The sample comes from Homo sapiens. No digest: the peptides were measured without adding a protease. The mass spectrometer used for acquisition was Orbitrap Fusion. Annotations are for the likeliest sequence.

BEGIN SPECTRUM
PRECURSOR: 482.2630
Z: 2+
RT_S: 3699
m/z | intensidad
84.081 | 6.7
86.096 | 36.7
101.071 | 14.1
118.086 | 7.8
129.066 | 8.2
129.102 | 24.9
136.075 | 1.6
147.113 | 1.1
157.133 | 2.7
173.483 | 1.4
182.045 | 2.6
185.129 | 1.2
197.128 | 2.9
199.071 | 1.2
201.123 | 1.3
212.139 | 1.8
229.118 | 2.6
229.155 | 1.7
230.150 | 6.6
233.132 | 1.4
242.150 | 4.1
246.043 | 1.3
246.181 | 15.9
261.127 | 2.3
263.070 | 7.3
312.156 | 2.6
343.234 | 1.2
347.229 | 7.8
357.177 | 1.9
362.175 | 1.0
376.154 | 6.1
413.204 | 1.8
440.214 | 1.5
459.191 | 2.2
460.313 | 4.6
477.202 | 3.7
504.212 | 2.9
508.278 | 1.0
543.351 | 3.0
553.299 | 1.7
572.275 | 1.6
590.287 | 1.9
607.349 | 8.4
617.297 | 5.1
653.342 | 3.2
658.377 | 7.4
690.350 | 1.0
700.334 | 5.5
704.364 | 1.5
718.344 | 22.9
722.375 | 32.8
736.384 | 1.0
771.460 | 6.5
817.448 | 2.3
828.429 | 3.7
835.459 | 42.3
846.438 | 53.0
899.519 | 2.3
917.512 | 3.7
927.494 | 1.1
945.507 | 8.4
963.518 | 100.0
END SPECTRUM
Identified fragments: 118.086 y1 +V; 246.181 y2 +K; 347.229 y3 +T; 460.313 y4 +L; 607.349 y5 +M(+15.99); 722.375 y6 +D; 835.459 y7 +L; 129.066 b2 +GA; 242.150 b3 +L; 357.177 b4 +D; 504.212 b5 +M(+15.99); 617.297 b6 +L; 718.344 b7 +T; 846.438 b8 +K; 229.155 y2-NH3; 543.351 y5-CH4SO; 658.377 y6-CH4SO; 704.364 y6-H2O; 771.460 y7-CH4SO; 817.448 y7-H2O; 440.214 b5-CH4SO; 553.299 b6-CH4SO; 700.334 b7-H2O; 828.429 b8-H2O; 101.071 a2; 690.350 a7; 963.518 precursor; 157.133 internal AL-CO; 185.129 internal AL; 201.123 internal LD-CO; 212.139 internal TK-H2O; 229.118 internal LD; 230.150 internal TK; 233.132 internal M(+15.99)L-CO; 261.127 internal M(+15.99)L; 263.070 internal DM(+15.99); 343.234 internal LTK; 362.175 internal M(+15.99)LT; 376.154 internal LDM(+15.99); 477.202 internal DM(+15.99)LT; 84.081 immonium K-NH3; 86.096 immonium L/I
Candidate peptides:
- GALDM(+15.99)LTKV, very strong, 99%
Modifications: oxidation on M5
Theoretical neutral mass: 962.5107 Da
Cleavages seen: 7 of 8
Source protein: L-xylulose reductase (DCXR, Q7Z4W1)
Species: Homo sapiens
Order not shown by the fragments: G1-A2